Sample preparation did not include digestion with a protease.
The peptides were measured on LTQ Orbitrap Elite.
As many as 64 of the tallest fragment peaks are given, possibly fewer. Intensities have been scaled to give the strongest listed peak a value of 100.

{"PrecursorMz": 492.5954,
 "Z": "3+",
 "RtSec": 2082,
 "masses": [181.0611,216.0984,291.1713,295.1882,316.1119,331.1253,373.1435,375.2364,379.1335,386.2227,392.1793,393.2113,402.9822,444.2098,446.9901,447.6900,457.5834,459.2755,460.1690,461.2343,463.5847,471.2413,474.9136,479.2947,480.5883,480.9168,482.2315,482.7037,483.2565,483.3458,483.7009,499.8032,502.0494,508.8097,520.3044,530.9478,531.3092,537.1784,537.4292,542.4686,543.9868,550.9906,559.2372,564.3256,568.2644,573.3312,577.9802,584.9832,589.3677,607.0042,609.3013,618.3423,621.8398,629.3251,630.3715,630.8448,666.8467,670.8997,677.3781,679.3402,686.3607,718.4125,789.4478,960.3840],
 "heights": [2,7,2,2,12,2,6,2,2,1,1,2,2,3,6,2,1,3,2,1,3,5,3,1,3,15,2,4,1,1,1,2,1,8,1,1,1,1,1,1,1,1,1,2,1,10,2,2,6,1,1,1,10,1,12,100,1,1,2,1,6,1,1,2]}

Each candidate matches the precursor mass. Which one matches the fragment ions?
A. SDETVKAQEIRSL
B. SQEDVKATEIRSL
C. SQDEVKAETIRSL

SQDEVKAETIRSL, option C.

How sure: 99%
What each peak is: b2 216.0984, y5++ 295.1882, b3 331.1253, y3 375.2364, y7-H2O++ 386.2227, b8++ 444.2098, y8++ 459.2755, b4 460.1690, y12+++ 463.5847, y9-H2O++ 499.8032, y9++ 508.8097, b5 559.2372, y10-H2O++ 564.3256, y10++ 573.3312, y5 589.3677, y11-H2O++ 621.8398, b11++ 629.3251, y11++ 630.8448, y12-NH3++ 686.3607, y6 718.4125, y7 789.4478